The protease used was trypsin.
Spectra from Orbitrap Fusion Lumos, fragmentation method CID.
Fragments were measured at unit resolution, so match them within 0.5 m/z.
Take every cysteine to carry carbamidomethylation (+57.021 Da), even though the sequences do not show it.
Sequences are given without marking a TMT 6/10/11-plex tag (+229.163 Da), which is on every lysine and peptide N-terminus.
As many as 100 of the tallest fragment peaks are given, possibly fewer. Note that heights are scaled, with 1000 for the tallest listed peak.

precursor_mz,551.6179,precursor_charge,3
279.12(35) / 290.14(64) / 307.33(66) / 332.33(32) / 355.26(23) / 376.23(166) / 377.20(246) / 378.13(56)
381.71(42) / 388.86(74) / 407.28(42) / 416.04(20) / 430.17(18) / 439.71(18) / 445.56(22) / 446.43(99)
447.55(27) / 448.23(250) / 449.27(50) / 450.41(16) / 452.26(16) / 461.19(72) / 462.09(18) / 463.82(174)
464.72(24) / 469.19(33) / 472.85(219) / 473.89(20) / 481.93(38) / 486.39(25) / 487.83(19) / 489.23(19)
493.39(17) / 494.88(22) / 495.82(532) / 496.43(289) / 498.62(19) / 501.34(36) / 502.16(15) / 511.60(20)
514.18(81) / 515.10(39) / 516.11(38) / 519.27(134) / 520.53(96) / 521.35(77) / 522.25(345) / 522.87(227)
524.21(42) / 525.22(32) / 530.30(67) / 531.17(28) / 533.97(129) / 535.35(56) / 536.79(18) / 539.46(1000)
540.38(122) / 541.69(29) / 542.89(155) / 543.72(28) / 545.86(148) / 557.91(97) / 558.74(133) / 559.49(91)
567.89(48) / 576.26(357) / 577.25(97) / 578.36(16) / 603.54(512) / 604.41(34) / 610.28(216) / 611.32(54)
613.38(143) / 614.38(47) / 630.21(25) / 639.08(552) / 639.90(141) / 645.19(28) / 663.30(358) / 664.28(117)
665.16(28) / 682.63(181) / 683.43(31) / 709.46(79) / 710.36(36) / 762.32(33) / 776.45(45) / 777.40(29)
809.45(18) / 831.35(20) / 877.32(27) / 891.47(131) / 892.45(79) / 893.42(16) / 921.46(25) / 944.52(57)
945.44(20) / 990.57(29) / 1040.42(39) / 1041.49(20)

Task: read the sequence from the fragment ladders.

The precursor appears at m/z 551.6179 with charge 3+; its neutral mass is 1651.832 Da.

y-ion ladder, read starting at the C-terminus, from H2O plus a proton (19.018):
y2 290.14: +271.12 = tentatively D + R, order unknown
y3 377.20: +87.06 = S
y4 448.23: +71.03 = A
y5 519.27: +71.04 = A
y6 576.26: +56.99 = G
y7 663.30: +87.04 = S
y8 762.32: +99.02 = V
y9 877.32: +115.00 = D
y10 1040.42: +163.10 = Y
From the end of the y ladder to the whole peptide (MH+): 612.42 = a gap (residues unknown)

For the b series, read from the N-terminus and start from a proton (1.007):
b? 514.18: +513.17 = tentatively F + H, or H + M(+15.99), or Q + R, after taking off the terminal +229.16, order unknown
b? 613.38: +99.20 = V
b? 776.45: +163.07 = Y
b? 891.47: +115.02 = D
b? 990.57: +99.10 = V

The steps fix [513.17]VYDVSGAAS[271.12], where a mass stands for residues that they leave open.

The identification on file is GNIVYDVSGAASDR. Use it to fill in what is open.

The gap of 513.17 is [+229.1629]-GNI, calculated 513.311.
The gap of 271.12 is DR, calculated 271.128.
Peptide mass: 1651.837 Da (calculated).

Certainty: almost certain
Interpreted peaks: y2+ 290.14, y3+ 377.20, y4+ 448.23, y5+ 519.27, y6+ 576.26, y7+ 663.30, y7++ 332.33, y8+ 762.32, y8++ 381.71, y9+ 877.32, y10+ 1040.42, b3+ 514.18, b4+ 613.38, b5+ 776.45, b6+ 891.47, b6++ 446.43, b7+ 990.57, b7++ 495.82, b8++ 539.46, b10++ 603.54, b11++ 639.08, b12++ 682.63, a3+ 486.39, precursor-H2O+++ 545.86, y3+ M+1 378.13, y4+ M+1 449.27, y6+ M+1 577.25, b4+ M+1 614.38, y7+ M+1 664.28, b5+ M+1 777.40, b6+ M+1 892.45, y10+ M+1 1041.49